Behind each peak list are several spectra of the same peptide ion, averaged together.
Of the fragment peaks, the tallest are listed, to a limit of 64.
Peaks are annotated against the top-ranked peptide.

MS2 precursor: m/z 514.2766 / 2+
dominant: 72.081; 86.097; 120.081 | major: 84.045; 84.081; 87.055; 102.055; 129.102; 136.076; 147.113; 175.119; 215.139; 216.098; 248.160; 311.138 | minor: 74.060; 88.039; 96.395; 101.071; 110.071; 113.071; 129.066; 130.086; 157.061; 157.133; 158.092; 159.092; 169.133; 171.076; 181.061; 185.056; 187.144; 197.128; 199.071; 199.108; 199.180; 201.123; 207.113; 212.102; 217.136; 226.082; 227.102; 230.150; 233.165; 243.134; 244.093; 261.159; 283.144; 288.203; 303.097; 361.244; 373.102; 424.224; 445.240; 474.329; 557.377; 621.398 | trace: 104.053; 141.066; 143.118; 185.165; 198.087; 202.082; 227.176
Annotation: 74.060 -> T immonium, 84.045 -> E-H2O immonium, 84.081 -> K-NH3 immonium, 86.097 -> L/I immonium, 87.055 -> a1, 102.055 -> E immonium, 120.081 -> F immonium, 129.102 -> y1-H2O, 130.086 -> y1-NH3, 136.076 -> Y immonium, 147.113 -> y1, 187.144 -> internal IT-CO, 197.128 -> internal IT-H2O, 199.180 -> internal II-CO, 215.139 -> internal IT, 216.098 -> a2, 226.082 -> b2-H2O, 227.176 -> internal II, 230.150 -> y2-H2O, 233.165 -> internal FI-CO, 244.093 -> b2, 248.160 -> y2, 261.159 -> internal FI, 283.144 -> internal YF-CO, 311.138 -> internal YF, 361.244 -> y3, 424.224 -> internal YFI, 474.329 -> y4, 621.398 -> y5
Best candidate: NEYFIITK
Probability correct: 0.99
Modified residues: none
Matched intensity: 67%
Bond coverage: 6 of 7

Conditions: Sample organism: Escherichia coli. Fragmentation method: HCD.